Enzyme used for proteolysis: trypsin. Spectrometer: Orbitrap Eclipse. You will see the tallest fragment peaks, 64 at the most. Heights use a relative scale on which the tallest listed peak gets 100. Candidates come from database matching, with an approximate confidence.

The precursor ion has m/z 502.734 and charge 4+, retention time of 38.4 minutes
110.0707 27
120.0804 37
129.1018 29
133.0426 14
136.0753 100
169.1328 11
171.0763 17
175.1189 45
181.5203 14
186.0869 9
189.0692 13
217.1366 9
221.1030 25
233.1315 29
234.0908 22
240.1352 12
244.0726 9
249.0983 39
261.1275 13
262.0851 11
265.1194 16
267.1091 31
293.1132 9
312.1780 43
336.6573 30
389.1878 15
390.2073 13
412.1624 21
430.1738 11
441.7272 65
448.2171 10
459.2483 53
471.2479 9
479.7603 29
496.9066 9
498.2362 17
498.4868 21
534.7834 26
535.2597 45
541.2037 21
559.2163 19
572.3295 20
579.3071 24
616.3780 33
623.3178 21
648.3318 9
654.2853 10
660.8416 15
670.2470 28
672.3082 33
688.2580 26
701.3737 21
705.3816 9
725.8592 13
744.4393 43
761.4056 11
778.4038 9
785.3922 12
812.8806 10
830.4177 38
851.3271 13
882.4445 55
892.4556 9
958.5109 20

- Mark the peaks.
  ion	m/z
y(1) +R	175.1189
y(2) +H	312.1780
y(3) +F	459.2483
y(4) +L	572.3295
y(5) +E	701.3737
y(6) +E	830.4177
y(7) +K	958.5109
y(7)^2	479.7603
y(9)^2 +AQ	579.3071
y(10)^2 +Y	660.8416
b(2) +EH	267.1091
b(3) +Y	430.1738
b(4) +E	559.2163
b(5) +E	688.2580
b(6) +Y	851.3271
b(10)^2	654.2853
y(7)-NH3^2	471.2479
y(8)-H2O^2	534.7834
b(2)-H2O	249.0983
b(3)-H2O	412.1624
b(4)-H2O	541.2037
b(5)-H2O	670.2470
precursor-H2O^4	498.2362
int. YE-CO	265.1194
int. YE	293.1132
H immonium	110.0707
F immonium	120.0804
Y immonium	136.0753
precursor-H2O^4 13C	498.4868

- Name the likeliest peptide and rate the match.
  EHYEEYAQKEELFHR, probability 99%
Further peaks fit a co-eluting peptide: C(+57.02)TYSLPLHSSADR (3+, m/z 502.90): b(2) 262.0851, y(4) 448.2171, y(6) 672.3082, y(7) 785.3922, y(8) 882.4445